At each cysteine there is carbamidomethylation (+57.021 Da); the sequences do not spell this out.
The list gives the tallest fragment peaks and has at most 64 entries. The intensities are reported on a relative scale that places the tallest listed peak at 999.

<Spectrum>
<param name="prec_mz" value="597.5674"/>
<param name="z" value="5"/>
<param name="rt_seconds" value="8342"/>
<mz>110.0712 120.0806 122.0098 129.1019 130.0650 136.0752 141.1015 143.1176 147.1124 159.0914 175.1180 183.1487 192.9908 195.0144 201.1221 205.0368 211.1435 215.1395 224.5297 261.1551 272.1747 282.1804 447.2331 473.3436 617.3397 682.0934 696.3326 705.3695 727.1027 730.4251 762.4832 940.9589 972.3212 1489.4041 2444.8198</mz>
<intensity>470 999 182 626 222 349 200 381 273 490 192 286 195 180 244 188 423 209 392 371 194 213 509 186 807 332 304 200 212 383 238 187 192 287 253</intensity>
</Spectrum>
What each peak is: y1 +K at 147.1124, y3 +GG at 261.1551, y4 +W at 447.2331, y6 +GI at 617.3397, y7 +L at 730.4251, y1-H2O at 129.1019, Imm-H at 110.0712, Imm-F at 120.0806, Imm-W at 159.0914
Likeliest peptide: LVVHITKNFLTLPNIKVPLILGIWGGK
Confidence: about even, 60%
Competing matches: another sequence or form - about even, 40%
Neutral mass: 2982.801 Da

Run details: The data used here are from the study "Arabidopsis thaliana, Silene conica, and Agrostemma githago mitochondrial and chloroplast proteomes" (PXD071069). Sample details: organism: Arabidopsis thaliana; strain: Col-0; material: purified chloroplasts from rosette leaves; time: about 9 weeks after sowing; medium: potting mix, short day (10 h light); extract: PreOmics iST lysis, S-trap tryptic digest. Peptides were generated by digestion with trypsin. Note that the data were acquired on Q Exactive HF with HCD fragmentation.